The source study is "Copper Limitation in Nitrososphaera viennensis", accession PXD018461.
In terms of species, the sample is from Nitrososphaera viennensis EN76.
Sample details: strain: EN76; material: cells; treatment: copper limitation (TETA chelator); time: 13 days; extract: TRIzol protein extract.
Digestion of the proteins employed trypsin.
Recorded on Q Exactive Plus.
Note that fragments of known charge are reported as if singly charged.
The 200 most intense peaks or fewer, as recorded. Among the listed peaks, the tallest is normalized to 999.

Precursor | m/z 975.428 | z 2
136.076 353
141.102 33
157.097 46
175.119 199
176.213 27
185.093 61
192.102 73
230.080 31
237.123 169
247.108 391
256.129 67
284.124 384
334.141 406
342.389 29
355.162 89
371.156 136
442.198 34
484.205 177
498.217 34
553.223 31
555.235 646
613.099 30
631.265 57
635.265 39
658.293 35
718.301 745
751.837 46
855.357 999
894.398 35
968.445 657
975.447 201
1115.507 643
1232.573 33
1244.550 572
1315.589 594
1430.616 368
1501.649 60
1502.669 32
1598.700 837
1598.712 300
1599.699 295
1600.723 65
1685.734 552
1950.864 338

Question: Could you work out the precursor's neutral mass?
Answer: 1948.841 Da. Working: subtract the proton mass 1.00728 from the m/z, then multiply by 2.

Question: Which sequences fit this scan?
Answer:
* YTSPADAEFLHYGYC(cam)R [secure, 99%]

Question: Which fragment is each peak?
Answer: y(1) (175.12), y(3) (498.22), y(4) (555.24), y(5) (718.30), y(6) (855.36), y(7) (968.45), y(8) (1115.51), y(9) (1244.55), y(10) (1315.59), y(10)^2 (658.29), y(11) (1430.62), y(12) (1501.65), y(13) (1598.70), y(14) (1685.73), b(6) (635.27), b(11) (1232.57), b(2)-18 (247.11), b(3)-18 (334.14), a(2) (237.12), int. SP-28 (157.10), int. SP (185.09), int. SPA (256.13), int. PAD (284.12), int. PADA (355.16), int. SPAD (371.16), int. PADAE (484.21), immonium Y (136.08), y(13)+i (1599.70)